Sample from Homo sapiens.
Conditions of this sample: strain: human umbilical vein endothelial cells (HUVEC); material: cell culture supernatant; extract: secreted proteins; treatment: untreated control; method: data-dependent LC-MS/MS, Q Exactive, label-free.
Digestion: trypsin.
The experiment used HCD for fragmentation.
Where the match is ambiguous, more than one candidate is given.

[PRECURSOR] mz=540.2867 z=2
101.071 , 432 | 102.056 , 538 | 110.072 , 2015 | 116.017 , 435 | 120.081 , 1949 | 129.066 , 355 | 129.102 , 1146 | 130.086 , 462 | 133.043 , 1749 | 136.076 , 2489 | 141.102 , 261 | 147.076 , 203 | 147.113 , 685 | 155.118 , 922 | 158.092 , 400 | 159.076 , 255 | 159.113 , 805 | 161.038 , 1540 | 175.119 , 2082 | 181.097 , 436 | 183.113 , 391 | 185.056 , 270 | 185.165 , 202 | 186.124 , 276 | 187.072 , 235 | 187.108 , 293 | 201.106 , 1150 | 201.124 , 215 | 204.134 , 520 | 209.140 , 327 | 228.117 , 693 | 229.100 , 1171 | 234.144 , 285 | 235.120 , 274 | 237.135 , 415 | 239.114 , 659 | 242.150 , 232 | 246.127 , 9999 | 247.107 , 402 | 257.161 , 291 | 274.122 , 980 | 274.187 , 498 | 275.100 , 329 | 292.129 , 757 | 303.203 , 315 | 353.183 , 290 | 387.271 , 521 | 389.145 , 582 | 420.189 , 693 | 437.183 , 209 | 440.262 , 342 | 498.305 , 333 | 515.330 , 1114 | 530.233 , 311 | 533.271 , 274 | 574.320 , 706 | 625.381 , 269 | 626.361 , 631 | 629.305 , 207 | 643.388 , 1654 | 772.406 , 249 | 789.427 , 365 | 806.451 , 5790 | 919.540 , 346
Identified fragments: [(175.119, "y1 +R"), (274.187, "y2 +V"), (387.271, "y3 +L"), (515.330, "y4 +Q"), (643.388, "y5 +Q"), (806.451, "y6 +Y"), (919.540, "y7 +I"), (274.122, "b2 +C[+57.0215]I"), (437.183, "b3 +Y"), (158.092, "y1-NH3"), (257.161, "y2-NH3"), (498.305, "y4-NH3"), (626.361, "y5-NH3"), (789.427, "y6-NH3"), (133.043, "a1"), (246.127, "a2"), (242.150, "int(QL)"), (292.129, "int(YQ)"), (420.189, "int(YQQ)"), (533.271, "int(IYQQ)"), (101.071, "imm(Q)"), (136.076, "imm(Y)")]
Matches:
1. C[+57.0215]IYQQLVR: confident
Modifications: carbamidomethylation on C1
Elemental formula: C47H78N14O13S
Share of listed intensity explained: 58%
Bond coverage: 7 of 7
Source protein: Endothelin-1 (EDN1, P05305)
Taxon: Homo sapiens
Precursor neutral mass: 1078.559 Da